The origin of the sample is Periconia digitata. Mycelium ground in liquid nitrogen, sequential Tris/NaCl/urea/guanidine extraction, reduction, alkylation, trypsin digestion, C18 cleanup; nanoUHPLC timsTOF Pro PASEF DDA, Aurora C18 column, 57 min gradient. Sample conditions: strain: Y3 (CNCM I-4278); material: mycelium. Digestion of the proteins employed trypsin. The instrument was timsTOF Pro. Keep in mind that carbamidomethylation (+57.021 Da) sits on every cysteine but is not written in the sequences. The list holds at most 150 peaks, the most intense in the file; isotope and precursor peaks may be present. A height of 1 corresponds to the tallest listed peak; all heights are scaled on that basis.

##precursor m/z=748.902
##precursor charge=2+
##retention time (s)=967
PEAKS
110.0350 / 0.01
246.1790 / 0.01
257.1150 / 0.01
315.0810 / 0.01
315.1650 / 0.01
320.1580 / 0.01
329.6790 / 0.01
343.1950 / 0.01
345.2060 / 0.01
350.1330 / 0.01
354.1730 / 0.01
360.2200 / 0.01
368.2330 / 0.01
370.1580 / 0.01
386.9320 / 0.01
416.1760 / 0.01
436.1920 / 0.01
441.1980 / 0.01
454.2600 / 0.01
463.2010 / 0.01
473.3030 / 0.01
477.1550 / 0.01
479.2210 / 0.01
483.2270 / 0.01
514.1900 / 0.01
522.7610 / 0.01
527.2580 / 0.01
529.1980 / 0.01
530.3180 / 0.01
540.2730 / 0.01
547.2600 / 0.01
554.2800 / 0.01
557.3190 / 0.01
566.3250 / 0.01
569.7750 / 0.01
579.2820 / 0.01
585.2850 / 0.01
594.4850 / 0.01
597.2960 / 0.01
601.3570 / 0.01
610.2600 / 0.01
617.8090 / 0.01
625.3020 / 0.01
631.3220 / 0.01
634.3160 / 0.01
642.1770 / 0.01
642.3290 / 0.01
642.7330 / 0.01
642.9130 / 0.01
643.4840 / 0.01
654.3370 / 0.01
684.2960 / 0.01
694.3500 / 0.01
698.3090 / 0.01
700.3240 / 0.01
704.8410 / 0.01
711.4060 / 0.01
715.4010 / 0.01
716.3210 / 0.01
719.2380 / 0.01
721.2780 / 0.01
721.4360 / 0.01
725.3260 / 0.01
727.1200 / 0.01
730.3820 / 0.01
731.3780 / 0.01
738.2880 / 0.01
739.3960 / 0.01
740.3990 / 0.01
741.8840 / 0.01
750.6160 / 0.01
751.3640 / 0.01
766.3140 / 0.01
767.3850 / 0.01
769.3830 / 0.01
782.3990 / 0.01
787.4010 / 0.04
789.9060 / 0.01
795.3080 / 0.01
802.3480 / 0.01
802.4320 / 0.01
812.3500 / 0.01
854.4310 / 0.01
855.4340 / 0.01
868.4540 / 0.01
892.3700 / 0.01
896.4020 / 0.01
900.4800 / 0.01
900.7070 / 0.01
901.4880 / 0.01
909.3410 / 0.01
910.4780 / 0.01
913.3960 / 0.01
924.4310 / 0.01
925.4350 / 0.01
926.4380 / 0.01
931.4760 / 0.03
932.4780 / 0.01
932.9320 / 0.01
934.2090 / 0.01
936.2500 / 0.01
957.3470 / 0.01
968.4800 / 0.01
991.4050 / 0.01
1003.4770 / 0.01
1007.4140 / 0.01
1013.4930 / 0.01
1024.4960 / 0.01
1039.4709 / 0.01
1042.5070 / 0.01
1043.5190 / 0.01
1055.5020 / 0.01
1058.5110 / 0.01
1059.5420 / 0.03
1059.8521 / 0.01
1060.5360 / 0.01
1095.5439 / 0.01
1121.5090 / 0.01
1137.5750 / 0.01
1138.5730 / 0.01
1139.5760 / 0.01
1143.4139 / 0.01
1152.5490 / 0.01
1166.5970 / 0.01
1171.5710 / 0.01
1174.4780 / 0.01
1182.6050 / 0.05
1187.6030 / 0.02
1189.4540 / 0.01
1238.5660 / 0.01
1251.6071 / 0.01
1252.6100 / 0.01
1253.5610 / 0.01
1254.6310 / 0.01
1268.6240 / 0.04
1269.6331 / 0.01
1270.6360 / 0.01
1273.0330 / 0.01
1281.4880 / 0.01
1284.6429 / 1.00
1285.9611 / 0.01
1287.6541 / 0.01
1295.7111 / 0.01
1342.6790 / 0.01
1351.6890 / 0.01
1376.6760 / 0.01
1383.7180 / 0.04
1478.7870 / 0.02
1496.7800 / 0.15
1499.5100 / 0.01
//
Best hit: IVPQQESNAGLNVK (very likely, 90%)
Calculated monoisotopic mass: 1495.7995 Da; Bond coverage: 12 of 13; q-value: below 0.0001; Source protein: Mannitol-1-phosphate 5-dehydrogenase (PDIGIT_LOCUS10693, A0A9W4XR37); Position in protein: 164-177; Observed mass: 1495.789 Da
Peak identities:
- y2, 246.1790
- y3, 360.2200
- y4, 473.3030
- y5, 530.3180
- y6, 601.3570
- y7, 715.4010
- y8, 802.4320
- y9, 931.4760
- y10, 1059.5420
- y11, 1187.6030
- y12, 1284.6429
- y13, 1383.7180
- b5, 566.3250
- b7, 782.3990
- b10, 1024.4960
- b11, 1137.5750
- b12, 1251.6071
- y3-NH3, 343.1950
- y10-NH3, 1042.5070
- y11-H2O²⁺, 585.2850
- y12-NH3²⁺, 634.3160
- PQQ internal, 354.1730
- y9 13C, 932.4780
- y10-NH3 13C, 1043.5190
- y10 13C, 1060.5360
- b11 13C, 1138.5730
- b11 13C2, 1139.5760
- b12 13C, 1252.6100